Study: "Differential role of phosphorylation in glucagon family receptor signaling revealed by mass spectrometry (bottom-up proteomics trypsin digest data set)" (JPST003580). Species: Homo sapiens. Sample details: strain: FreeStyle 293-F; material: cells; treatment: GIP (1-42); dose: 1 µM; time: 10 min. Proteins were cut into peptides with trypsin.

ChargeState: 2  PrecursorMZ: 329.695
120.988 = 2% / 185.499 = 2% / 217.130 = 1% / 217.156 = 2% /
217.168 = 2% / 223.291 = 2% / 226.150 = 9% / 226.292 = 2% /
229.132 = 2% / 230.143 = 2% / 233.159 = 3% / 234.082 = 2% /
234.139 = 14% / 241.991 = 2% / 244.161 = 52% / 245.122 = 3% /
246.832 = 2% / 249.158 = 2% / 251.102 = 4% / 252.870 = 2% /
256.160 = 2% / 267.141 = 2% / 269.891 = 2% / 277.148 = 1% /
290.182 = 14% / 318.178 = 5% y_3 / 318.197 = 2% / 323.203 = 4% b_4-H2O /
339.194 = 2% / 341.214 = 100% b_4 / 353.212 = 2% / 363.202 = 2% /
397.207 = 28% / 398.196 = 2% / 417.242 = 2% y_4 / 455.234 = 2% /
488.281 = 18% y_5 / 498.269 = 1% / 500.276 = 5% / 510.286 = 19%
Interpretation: VAAVNGK - 70%; or anything else - 30%
Precursor neutral mass: 657.375 Da